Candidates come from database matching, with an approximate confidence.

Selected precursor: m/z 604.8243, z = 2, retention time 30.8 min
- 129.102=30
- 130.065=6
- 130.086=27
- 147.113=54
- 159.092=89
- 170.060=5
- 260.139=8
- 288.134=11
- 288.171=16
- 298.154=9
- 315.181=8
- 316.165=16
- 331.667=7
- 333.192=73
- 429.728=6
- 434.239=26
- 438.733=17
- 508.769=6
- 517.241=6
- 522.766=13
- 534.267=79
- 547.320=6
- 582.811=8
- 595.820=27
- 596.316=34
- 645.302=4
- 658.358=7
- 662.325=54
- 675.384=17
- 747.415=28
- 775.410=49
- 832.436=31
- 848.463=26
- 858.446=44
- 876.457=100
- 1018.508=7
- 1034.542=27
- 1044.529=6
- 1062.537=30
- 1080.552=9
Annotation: [(147.11, "y1"), (333.19, "y2"), (434.24, "y3"), (547.32, "y4"), (675.38, "y5"), (534.27, "b4"), (662.33, "b5"), (331.67, "b5(2+)"), (775.41, "b6"), (876.46, "b7"), (438.73, "b7(2+)"), (1062.54, "b8"), (129.10, "y1-H2O"), (130.09, "y1-NH3"), (315.18, "y2-H2O"), (316.17, "y2-NH3"), (658.36, "y5-NH3"), (517.24, "b4-NH3"), (645.30, "b5-NH3"), (858.45, "b7-H2O"), (429.73, "b7-H2O(2+)"), (1044.53, "b8-H2O"), (522.77, "b8-H2O(2+)"), (747.42, "a6"), (848.46, "a7"), (1034.54, "a8"), (595.82, "parent-H2O(2+)"), (596.32, "parent-NH3(2+)"), (260.14, "int(TW-CO)"), (288.13, "int(TW)"), (159.09, "Imm-W")]
ID: RVYDQLTWK, probability 99%
Formula: C56H85N15O15; Measured neutral mass: 1207.634 Da

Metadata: Experimental condition: run type: standard. Fragmentation | HCD. These are synthetic peptides, not a digest.